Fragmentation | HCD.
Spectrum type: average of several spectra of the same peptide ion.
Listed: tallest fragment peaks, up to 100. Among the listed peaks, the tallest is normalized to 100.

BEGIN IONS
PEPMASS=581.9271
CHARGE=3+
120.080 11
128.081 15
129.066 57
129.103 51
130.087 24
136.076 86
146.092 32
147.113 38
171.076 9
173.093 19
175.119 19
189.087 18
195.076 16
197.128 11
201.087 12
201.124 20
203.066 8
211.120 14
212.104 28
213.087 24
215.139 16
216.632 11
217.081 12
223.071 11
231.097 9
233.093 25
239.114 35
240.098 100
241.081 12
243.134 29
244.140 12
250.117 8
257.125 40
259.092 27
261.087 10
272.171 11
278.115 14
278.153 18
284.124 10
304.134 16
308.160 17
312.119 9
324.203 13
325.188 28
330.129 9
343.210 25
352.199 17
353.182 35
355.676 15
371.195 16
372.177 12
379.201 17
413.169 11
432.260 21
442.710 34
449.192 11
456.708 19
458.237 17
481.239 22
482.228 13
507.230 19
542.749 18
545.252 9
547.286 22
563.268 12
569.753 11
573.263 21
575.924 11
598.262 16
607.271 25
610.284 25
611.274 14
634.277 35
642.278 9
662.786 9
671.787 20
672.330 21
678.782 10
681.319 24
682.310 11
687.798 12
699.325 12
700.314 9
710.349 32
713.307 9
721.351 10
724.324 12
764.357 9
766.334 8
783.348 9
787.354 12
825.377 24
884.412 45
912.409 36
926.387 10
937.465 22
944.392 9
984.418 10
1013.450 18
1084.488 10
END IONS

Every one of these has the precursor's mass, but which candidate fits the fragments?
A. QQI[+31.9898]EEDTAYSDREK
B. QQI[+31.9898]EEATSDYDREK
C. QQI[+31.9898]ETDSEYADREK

B; QQI[+31.9898]EEATSDYDREK.

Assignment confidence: 99%
Matched peaks: {"y1-H2O": 129.103, "y1-NH3": 130.087, "Imm-Y": 136.076, "y1": 147.113, "y3^2": 216.632, "b2-H2O": 239.114, "b2-NH3": 240.098, "b2": 257.125, "int. EEA-H2O": 312.119, "int. EEA": 330.129, "y5^2": 355.676, "y3": 432.260, "y7^2": 456.708, "y8^2": 507.230, "y9^2": 542.749, "y4": 547.286, "p-H2O^3": 575.924, "y10-H2O^2": 598.262, "y10^2": 607.271, "b5-H2O": 642.278, "y11-H2O^2": 662.786, "y11^2": 671.787, "y5": 710.349, "b6-H2O": 713.307, "y6": 825.377, "y7": 912.409, "y8": 1013.450, "y9": 1084.488}